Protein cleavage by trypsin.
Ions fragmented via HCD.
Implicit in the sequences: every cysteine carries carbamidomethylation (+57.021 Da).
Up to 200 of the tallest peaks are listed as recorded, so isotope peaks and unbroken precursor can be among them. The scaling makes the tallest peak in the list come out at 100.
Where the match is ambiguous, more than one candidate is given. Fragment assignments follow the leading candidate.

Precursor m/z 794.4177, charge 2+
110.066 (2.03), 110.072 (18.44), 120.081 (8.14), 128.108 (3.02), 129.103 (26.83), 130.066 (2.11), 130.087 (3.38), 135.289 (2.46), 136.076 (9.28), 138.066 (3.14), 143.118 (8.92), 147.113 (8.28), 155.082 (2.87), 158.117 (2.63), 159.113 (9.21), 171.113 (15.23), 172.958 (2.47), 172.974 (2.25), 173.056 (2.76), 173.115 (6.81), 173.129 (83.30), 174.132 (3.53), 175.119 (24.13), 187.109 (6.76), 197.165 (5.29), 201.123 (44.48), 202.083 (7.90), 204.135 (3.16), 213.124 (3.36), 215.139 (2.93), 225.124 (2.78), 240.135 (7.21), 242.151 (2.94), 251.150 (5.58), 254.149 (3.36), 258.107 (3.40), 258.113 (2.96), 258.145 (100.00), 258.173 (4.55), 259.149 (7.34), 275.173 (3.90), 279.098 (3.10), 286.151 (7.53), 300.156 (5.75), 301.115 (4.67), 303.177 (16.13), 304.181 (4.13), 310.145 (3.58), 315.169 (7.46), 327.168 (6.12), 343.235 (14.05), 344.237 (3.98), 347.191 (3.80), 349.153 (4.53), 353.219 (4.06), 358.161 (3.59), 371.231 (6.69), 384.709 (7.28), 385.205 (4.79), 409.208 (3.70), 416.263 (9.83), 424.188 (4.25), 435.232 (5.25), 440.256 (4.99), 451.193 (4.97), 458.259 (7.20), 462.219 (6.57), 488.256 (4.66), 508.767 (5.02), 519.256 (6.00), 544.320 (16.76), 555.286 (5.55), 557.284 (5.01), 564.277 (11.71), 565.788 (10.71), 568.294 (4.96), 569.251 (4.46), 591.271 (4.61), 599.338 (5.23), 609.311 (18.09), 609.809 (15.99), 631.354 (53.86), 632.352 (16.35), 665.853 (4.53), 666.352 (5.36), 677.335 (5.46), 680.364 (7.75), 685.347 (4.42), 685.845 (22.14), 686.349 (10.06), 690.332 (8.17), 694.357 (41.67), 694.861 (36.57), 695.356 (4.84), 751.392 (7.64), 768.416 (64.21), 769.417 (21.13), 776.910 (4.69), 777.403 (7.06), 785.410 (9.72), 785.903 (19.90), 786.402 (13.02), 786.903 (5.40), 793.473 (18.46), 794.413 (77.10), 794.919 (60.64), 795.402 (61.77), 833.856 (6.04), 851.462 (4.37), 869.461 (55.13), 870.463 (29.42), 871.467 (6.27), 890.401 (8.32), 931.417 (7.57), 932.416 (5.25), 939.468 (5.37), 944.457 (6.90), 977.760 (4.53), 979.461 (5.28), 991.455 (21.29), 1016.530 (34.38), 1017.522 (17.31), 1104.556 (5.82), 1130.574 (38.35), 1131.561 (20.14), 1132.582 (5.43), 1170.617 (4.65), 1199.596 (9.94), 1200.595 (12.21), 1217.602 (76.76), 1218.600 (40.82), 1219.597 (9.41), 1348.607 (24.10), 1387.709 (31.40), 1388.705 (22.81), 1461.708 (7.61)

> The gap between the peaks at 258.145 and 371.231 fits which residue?
Measured gap 113.086 versus residue mass 113.084: a match to leucine or isoleucine (L/I).

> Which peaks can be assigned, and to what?
175.119 y1+
303.177 y2+
416.263 y3+
544.320 y4+
631.354 y5+
768.416 y6+
869.461 y7+
435.232 y7++
1016.530 y8+
508.767 y8++
1130.574 y9+
565.788 y9++
1217.602 y10+
609.311 y10++
665.853 y11++
1387.709 y12+
694.357 y12++
201.123 b2+
258.145 b3+
371.231 b4+
458.259 b5+
286.151 y2-NH3+
751.392 y6-NH3+
851.462 y7-H2O+
557.284 y9-NH3++
1199.596 y10-H2O+
1200.595 y10-NH3+
685.347 y12-H2O++
685.845 y12-NH3++
240.135 b3-H2O+
353.219 b4-H2O+
440.256 b5-H2O+
555.286 b6-NH3+
939.468 b9-H2O+
173.129 a2+
343.235 a4+
785.410 precursor-H2O++
785.903 precursor-NH3++
794.413 precursor++
143.118 IG-CO internal
171.113 IG internal
202.083 SN internal
242.151 QI internal
315.169 LSN internal
349.153 SNF internal
110.072 immonium H
120.081 immonium F
174.132 a2+ isotope
259.149 b3+ isotope
304.181 y2+ isotope
344.237 a4+ isotope
609.809 y10++ isotope
632.352 y5+ isotope
666.352 y11++ isotope
686.349 y12-NH3++ isotope
694.861 y12++ isotope
695.356 y12++ 2nd isotope
769.417 y6+ isotope
786.402 precursor-NH3++ isotope
786.903 precursor-NH3++ 2nd isotope
794.919 precursor++ isotope
870.463 y7+ isotope
871.467 y7+ 2nd isotope
1218.600 y10+ isotope
1219.597 y10+ 2nd isotope
1388.705 y12+ isotope

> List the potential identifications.
SIGLSNFTHSQIQR
Probability: 99%
Close rivals: -